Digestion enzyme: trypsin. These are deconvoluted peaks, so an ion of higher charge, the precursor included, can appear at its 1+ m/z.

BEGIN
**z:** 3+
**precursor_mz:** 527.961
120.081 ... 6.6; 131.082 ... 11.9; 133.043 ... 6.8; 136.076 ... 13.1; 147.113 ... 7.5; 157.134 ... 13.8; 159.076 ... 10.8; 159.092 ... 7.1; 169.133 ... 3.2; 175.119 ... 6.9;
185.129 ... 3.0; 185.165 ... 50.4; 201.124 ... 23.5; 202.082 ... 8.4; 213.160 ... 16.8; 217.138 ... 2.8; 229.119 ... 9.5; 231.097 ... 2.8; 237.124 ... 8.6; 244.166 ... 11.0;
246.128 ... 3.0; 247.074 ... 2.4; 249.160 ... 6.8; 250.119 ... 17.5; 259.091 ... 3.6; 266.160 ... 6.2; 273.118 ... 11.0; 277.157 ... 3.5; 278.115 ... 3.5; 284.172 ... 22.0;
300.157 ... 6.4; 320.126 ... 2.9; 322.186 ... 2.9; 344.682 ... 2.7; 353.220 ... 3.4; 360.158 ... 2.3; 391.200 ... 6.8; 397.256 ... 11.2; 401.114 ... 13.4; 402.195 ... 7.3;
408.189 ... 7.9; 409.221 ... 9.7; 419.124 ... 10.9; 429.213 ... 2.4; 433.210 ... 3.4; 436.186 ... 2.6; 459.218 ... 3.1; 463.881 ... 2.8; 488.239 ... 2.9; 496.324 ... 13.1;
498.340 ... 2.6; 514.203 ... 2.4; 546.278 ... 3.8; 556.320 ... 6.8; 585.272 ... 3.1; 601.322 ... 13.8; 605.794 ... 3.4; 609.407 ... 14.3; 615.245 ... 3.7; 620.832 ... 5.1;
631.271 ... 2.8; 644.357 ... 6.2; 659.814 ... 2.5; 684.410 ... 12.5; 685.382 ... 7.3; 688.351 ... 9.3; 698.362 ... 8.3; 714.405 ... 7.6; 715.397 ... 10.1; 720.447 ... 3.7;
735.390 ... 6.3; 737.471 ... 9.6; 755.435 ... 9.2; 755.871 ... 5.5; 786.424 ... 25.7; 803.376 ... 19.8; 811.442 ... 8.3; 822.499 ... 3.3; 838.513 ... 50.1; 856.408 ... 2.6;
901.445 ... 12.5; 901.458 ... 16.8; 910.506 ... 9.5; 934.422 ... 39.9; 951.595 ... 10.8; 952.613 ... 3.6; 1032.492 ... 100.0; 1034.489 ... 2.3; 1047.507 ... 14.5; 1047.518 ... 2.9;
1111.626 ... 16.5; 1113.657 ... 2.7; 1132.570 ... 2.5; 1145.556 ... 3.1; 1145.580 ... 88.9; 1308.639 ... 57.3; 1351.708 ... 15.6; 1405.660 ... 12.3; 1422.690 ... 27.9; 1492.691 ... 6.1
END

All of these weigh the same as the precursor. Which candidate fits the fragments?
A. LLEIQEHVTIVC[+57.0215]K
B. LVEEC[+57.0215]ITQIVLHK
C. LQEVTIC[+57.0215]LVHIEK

B, i.e. LVEEC[+57.0215]ITQIVLHK. The b and y ion matches total 1 for A, 13 for B and 1 for C.

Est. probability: 99%
Marked peaks:
| m/z | ion |
|---|---|
| 133.043 | imm(C(cam)) |
| 147.113 | y1 |
| 185.165 | a2 |
| 213.160 | b2 |
| 266.160 | y2-H2O |
| 284.172 | y2 |
| 397.256 | y3 |
| 401.114 | internal EEC[+57.0215]-H2O |
| 419.124 | internal EEC[+57.0215] |
| 496.324 | y4 |
| 556.320 | y9^2+ |
| 609.407 | y5 |
| 620.832 | y10^2+ |
| 631.271 | b5 |
| 720.447 | y6-NH3 |
| 737.471 | y6 |
| 838.513 | y7 |
| 951.595 | y8 |
| 1111.626 | y9 |
| 1351.708 | y11-H2O |